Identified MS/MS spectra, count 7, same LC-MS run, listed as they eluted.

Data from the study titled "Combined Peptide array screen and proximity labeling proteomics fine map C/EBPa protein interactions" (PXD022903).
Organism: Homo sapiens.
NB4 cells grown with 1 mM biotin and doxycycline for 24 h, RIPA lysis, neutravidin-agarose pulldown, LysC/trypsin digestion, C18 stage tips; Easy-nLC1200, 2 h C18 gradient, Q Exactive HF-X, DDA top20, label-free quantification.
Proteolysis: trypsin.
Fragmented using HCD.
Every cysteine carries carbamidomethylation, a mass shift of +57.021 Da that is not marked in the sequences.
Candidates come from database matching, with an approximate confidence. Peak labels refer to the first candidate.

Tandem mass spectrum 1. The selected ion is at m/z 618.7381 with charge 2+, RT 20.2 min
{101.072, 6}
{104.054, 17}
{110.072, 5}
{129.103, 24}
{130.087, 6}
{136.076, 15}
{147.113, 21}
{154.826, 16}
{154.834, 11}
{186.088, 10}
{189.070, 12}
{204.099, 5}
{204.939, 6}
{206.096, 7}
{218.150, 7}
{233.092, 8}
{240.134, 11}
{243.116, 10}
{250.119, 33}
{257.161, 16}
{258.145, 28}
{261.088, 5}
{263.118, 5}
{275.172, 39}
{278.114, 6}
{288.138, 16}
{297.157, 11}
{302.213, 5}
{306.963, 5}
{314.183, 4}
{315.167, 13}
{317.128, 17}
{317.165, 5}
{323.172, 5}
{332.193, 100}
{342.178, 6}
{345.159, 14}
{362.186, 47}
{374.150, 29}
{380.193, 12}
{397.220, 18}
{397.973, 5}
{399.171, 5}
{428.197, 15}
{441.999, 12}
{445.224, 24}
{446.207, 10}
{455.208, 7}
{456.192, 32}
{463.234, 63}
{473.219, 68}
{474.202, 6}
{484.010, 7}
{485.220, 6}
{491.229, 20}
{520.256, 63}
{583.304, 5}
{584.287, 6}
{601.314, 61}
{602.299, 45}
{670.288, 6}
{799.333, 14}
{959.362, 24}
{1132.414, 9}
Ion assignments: [(250.119, "a2"), (959.362, "y7"), (129.103, "y1-H2O"), (147.113, "y1"), (136.076, "immonium Y"), (799.333, "y6"), (218.150, "y2"), (670.288, "y5"), (278.114, "b2"), (130.087, "y1-NH3"), (261.088, "b2-NH3")]
Possible identities:
* NYCECYEAK	90%
PTMs: only the fixed ones; Formula: C51H73N13O19S2; Cleavages seen: 5 of 8; Species: Homo sapiens

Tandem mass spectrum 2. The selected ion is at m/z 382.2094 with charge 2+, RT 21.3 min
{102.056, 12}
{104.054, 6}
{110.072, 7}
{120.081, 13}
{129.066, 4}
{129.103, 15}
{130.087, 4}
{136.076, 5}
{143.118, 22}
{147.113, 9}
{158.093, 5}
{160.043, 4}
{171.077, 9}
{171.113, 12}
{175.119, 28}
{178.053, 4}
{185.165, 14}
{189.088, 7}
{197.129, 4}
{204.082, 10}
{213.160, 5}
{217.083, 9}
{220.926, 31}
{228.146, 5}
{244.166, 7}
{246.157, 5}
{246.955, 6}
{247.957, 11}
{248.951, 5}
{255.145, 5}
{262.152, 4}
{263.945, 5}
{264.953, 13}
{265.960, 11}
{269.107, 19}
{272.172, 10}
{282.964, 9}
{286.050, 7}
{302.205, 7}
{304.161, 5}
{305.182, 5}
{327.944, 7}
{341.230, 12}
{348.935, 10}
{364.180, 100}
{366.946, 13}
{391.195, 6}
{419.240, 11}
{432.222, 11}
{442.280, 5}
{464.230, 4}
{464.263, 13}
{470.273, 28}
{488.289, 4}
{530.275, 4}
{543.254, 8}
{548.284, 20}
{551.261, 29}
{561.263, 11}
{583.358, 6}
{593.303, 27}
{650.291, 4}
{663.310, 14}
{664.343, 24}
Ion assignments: [(175.119, "y1"), (593.303, "y5"), (664.343, "y6"), (143.118, "a2"), (464.263, "y4"), (120.081, "immonium F"), (102.056, "immonium E"), (171.113, "b2"), (158.093, "y1-NH3"), (228.146, "y2-H2O"), (246.157, "y2")]
Possible identities:
* VAEAFAR	95%
PTMs: none; Formula: C34H54N10O10; Cleavages seen: 5 of 6

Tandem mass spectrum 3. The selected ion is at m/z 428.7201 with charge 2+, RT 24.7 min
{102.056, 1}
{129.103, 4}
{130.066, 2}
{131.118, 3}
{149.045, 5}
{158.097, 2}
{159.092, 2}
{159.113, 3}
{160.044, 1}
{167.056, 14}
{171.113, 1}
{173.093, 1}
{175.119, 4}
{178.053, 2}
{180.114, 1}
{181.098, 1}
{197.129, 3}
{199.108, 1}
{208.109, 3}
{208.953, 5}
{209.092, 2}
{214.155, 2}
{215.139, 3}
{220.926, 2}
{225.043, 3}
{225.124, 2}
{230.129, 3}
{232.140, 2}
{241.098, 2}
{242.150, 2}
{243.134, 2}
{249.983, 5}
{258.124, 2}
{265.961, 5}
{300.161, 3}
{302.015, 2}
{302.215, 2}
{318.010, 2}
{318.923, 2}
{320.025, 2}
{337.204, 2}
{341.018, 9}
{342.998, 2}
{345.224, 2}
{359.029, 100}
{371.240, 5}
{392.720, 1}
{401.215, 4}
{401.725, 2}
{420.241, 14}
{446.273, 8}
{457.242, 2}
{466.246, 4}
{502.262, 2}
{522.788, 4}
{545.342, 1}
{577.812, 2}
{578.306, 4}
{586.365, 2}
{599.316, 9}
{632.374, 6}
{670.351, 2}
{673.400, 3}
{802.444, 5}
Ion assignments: [(599.316, "y5"), (175.119, "y1"), (401.215, "y3"), (300.161, "y5++"), (230.129, "a2"), (159.092, "immonium W"), (258.124, "b2"), (502.262, "y4"), (670.351, "y6"), (102.056, "immonium E")]
Possible identities:
* WAPTPER	90%
PTMs: none; Formula: C39H57N11O11; Cleavages seen: 5 of 6; Species: Homo sapiens
Probable second peptide in the scan: QPSVTIGR, 2+, precursor 429.25. Ions: y2 232.140, y3 345.224, y4 446.273, y5 545.342, y6 632.374

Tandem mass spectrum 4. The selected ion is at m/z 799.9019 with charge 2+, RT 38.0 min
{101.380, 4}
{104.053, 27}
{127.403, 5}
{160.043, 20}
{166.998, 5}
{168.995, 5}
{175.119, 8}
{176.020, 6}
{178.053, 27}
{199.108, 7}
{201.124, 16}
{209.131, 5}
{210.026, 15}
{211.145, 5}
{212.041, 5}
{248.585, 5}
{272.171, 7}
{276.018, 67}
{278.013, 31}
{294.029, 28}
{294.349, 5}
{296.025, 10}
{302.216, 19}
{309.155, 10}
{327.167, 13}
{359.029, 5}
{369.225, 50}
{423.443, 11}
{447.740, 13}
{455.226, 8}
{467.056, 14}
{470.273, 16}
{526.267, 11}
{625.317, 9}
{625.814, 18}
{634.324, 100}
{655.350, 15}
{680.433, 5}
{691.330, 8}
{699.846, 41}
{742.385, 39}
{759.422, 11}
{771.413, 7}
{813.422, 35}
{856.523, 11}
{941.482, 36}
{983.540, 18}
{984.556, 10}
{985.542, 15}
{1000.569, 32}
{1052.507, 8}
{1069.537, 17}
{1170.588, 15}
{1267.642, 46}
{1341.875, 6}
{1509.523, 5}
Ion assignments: [(634.324, "y12++"), (369.225, "y3"), (1267.642, "y12"), (699.846, "y13++"), (742.385, "y7"), (941.482, "y9"), (813.422, "y8"), (104.053, "immonium M"), (625.814, "y12-NH3++"), (1069.537, "y10"), (470.273, "y4"), (201.124, "b2"), (1170.588, "y11"), (655.350, "y6"), (327.167, "internal PTQ"), (526.267, "y10-H2O++"), (309.155, "internal PTQ-H2O"), (625.317, "y12-H2O++"), (1052.507, "y10-NH3"), (455.226, "internal PTQQ"), (691.330, "y13-NH3++"), (175.119, "y1"), (199.108, "internal PT"), (272.171, "y2")]
Possible identities:
* LSMPTQQASGQTPPR	99%
PTMs: none; Formula: C66H111N21O23S; Cleavages seen: 12 of 14; Species: Homo sapiens

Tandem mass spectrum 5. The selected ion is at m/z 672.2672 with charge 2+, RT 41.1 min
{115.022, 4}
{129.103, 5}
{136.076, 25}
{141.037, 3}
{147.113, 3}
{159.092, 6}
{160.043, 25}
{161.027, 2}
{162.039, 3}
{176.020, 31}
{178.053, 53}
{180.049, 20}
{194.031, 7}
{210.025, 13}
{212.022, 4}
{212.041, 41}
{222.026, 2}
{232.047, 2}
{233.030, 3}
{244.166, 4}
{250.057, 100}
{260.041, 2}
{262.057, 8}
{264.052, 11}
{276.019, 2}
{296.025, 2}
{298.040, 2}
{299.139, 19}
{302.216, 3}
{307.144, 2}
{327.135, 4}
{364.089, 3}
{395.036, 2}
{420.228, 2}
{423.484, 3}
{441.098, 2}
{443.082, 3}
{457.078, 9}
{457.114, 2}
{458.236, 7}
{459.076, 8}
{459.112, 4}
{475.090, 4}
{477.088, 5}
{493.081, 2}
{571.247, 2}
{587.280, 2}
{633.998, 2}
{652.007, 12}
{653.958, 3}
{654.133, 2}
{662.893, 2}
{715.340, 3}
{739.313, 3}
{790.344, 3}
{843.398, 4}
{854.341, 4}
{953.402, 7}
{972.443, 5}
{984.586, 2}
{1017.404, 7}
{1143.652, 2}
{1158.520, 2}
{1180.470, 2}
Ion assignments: [(136.076, "immonium Y"), (299.139, "a2"), (1017.404, "y8"), (953.402, "y8-CH4SO"), (129.103, "y1-H2O"), (327.135, "b2"), (854.341, "y7"), (790.344, "y7-CH4SO"), (739.313, "y6"), (147.113, "y1"), (307.144, "y2"), (1180.470, "y9"), (420.228, "y3")]
Possible identities:
* YYYDGDM(ox)ICK	90%
PTMs: oxidation on M7; Formula: C59H82N12O20S2; Cleavages seen: 7 of 9; Species: Homo sapiens

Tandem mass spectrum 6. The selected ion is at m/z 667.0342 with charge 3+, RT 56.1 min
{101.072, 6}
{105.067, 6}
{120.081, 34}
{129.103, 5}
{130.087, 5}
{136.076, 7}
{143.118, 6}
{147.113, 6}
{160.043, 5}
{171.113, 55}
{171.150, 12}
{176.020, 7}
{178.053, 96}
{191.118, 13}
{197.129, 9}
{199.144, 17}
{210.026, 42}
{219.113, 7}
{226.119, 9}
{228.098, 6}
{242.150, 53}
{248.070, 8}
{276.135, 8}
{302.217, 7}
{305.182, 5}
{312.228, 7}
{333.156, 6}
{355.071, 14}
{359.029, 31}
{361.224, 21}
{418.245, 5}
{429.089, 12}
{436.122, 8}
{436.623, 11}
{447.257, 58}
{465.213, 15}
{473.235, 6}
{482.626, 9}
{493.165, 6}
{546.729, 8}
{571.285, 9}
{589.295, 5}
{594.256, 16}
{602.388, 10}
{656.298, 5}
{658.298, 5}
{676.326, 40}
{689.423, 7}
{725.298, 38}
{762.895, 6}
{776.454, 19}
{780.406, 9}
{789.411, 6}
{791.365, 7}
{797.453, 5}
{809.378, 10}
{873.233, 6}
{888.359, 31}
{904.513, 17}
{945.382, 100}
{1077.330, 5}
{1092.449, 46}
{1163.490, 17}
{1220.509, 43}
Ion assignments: [(776.454, "y8"), (199.144, "b2"), (904.513, "y10"), (171.150, "a2"), (602.388, "y6"), (780.406, "y17++"), (689.423, "y7"), (312.228, "b3"), (147.113, "y1"), (101.072, "immonium Q"), (129.103, "y1-H2O"), (130.087, "y1-NH3")]
Possible identities:
* VVLQPQAGSSQGASSGLSVVK	90%
PTMs: none; Formula: C85H147N25O30; Cleavages seen: 8 of 20; Species: Homo sapiens
Probable second peptide in the scan: IGAFGYMECSAK, 2+, precursor 667.30. Ions: b2 171.113, b3 242.150, y3 305.182, y4 465.213, y5 594.256, y6 725.298, y7 888.359, y8 945.382, y9 1092.449, y10 1163.490, y11 1220.509

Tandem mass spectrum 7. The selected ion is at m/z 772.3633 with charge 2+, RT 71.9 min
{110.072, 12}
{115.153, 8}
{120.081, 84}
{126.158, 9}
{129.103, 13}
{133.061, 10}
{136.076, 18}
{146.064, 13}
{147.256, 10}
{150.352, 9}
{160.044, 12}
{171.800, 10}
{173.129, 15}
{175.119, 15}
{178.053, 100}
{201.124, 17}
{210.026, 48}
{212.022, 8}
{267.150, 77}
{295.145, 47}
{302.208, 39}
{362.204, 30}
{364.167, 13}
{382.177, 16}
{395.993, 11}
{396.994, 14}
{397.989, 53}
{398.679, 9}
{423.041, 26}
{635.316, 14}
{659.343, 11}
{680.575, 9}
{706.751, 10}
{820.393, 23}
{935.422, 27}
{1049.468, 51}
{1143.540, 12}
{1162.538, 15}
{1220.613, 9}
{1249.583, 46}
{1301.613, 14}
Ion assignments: [(120.081, "immonium F"), (267.150, "a2"), (1049.468, "y9"), (295.145, "b2"), (1249.583, "y11"), (362.204, "y3"), (935.422, "y8"), (820.393, "y7"), (201.124, "internal SL"), (382.177, "b3"), (173.129, "internal SL-CO"), (635.316, "y5"), (129.103, "y1-H2O"), (364.167, "b3-H2O")]
Possible identities:
* FFSLNDGQSWSQK	99%
PTMs: none; Formula: C70H98N18O22; Cleavages seen: 7 of 12; Species: Homo sapiens